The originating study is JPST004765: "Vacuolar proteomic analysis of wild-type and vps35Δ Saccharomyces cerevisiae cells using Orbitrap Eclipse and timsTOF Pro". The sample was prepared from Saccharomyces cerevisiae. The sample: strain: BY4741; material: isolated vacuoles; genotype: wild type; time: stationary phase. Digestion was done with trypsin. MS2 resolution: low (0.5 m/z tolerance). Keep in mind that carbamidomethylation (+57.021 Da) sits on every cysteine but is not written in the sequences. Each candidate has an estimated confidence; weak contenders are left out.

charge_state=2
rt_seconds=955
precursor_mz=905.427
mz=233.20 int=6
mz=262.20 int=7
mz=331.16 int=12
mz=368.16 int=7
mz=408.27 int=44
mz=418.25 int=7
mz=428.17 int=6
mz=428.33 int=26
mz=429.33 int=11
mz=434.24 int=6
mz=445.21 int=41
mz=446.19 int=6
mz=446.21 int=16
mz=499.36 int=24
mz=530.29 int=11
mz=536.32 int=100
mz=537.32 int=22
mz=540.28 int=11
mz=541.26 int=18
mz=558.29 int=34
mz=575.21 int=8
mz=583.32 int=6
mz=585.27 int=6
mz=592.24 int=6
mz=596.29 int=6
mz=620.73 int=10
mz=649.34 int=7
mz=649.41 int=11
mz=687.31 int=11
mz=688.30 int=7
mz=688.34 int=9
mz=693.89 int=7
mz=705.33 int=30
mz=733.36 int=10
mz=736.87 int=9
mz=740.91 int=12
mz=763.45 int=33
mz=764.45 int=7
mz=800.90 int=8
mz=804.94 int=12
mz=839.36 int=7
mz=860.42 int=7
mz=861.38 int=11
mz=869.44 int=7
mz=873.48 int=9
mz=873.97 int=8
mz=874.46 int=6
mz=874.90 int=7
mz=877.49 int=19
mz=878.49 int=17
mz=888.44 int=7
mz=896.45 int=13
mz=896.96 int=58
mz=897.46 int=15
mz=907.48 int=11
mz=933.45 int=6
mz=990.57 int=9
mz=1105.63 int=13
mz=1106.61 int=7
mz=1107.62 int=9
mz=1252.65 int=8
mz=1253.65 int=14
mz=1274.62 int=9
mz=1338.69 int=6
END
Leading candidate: SDQNLM[+15.9949]DLNNIQFNK
Confidence: 99%
Modified residues: oxidation on M6 | Formula: C75H120N22O28S | Share of listed intensity explained: 53% | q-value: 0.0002 | Protein match: Vacuolar protein sorting-associated protein 30 (VPS30, Q02948) | Protein positions: 284-298 | Neutral mass: 1808.839 Da | Order taken from the database: S1-Q3, F13-K15
Labelled peaks:
331.16,b3
408.27,y3
428.17,b4-NH3
445.21,b4
446.19,b4 isotope
530.29,a5
536.32,y4
537.32,y4 isotope
540.28,b5-H2O
541.26,b5-NH3
558.29,b5
649.41,y5
687.31,b6-H2O
705.33,b6
763.45,y6
764.45,y6 isotope
860.42,y7-NH3
877.49,y7
896.45,precursor-H2O 2+
933.45,b8
990.57,y8
1105.63,y9
1106.61,y9 isotope
1252.65,y10
1274.62,b11